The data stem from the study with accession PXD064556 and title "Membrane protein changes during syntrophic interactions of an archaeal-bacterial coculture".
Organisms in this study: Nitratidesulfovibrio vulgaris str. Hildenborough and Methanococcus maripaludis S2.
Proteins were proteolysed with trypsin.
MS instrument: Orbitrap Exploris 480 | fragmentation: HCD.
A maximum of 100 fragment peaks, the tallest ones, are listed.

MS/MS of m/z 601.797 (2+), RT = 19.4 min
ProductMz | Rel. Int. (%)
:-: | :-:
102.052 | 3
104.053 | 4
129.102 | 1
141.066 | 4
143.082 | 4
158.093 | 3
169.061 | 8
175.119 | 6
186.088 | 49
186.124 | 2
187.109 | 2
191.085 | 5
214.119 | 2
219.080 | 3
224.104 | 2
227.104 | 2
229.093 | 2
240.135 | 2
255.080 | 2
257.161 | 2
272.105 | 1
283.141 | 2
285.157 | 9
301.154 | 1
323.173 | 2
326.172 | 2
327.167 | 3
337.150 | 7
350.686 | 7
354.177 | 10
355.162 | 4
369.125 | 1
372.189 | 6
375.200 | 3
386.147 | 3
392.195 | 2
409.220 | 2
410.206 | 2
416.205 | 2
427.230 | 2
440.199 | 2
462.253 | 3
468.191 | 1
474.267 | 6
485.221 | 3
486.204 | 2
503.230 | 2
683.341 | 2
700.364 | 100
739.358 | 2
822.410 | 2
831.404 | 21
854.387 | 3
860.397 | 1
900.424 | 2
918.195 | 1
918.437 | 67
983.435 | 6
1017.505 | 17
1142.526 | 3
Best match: ANVSMPEVAER
Assignment confidence: 99%
Elemental formula: C49H83N15O18S
Species: Methanococcus maripaludis
Observed mass: 1201.579 Da
Order not shown by the fragments: A1-N2, P6-E7, A9-E10
What each peak is:
700.364	y6
918.437	y8
186.088	b2
831.404	y7
1017.505	y9
354.177	b4-H2O
285.157	b3
169.061	b2-NH3
350.686	y6++
175.119	y1
474.267	y4
372.189	b4
191.085	internal SM-CO
355.162	b4-NH3
104.053	imm M
375.200	y3
485.221	b5-H2O
158.093	a2
219.080	internal SM
683.341	y6-NH3
186.124	internal NV-CO
416.205	y7++
257.161	a3
283.141	internal NVS-H2O
214.119	internal NV
326.172	internal PEV
900.424	y8-H2O
187.109	internal VS
227.104	internal PE
486.204	b5-NH3
503.230	b5
301.154	internal NVS